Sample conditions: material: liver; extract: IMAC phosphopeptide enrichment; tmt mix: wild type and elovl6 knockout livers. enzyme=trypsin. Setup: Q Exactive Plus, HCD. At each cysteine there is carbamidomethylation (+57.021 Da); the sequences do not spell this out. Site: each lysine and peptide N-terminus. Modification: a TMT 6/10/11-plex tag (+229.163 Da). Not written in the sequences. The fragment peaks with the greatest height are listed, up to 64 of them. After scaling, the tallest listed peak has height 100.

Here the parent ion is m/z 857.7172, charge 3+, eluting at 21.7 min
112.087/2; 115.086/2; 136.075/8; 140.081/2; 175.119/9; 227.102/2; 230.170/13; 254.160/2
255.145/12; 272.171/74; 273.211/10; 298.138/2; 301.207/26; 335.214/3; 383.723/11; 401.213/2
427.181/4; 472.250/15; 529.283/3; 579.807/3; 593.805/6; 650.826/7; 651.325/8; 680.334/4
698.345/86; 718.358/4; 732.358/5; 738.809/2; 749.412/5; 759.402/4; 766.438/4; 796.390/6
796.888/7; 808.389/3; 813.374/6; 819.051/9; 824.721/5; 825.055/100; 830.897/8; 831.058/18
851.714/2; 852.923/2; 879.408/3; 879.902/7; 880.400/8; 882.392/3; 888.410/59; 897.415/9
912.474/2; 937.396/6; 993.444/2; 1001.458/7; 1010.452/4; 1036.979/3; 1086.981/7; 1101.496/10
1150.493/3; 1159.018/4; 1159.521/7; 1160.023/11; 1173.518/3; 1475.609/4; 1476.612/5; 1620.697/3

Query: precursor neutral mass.
The m/z less the proton mass (1.00728), all multiplied by 3, is 2570.130 Da.

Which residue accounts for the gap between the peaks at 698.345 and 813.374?
It works out to 115.029, which fits aspartate (D) (residue mass 115.027).

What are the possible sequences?
APPRDYQENYQS[+79.9663]DPEAEPR
Confidence: 0.99

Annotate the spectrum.
175.119 y1, 272.171 y2, 401.213 y3, 472.250 y4, 698.345 y6, 813.374 y7, 301.207 b1, 766.438 b5, 383.723 b5 2+, 529.283 b7 2+, 593.805 b8 2+, 650.826 b9 2+, 732.358 b10 2+, 796.390 b11 2+, 937.396 b13 2+, 1150.493 b17 2+, 254.160 y2-H2O, 255.145 y2-NH3, 680.334 y6-H2O, 882.392 y8-H3PO4, 1010.452 y9-H3PO4, 1173.518 y10-H3PO4, 1086.981 y18-H3PO4 2+, 749.412 b5-NH3, 912.474 b6-NH3, 830.897 b12-H3PO4 2+, 888.410 b13-H3PO4 2+, 1001.458 b15-H3PO4 2+, 1036.979 b16-H3PO4 2+, 1101.496 b17-H3PO4 2+, 273.211 a1, 825.055 precursor-H3PO4 3+, 851.714 precursor-H2O 3+, 227.102 PE internal, 298.138 PEA internal, 427.181 PEAE internal, 112.087 imm(R-NH3), 136.075 imm(Y), 230.170 intact tag, 651.325 b9 2+ 13C, 796.888 b11 2+ 13C

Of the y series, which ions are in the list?
y1, y2, y3, y4, y6 and y7.

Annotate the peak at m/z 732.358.
Assignment for m/z 732.358: b10 2+, i.e. the first 10 residues (APPRDYQENY), charge 2+.

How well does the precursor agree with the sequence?
The theoretical m/z is 857.7165, which gives an error of +0.8 ppm.

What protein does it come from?
Y-box-binding protein 1 (ybx1, B5DE31), residues 133 to 151.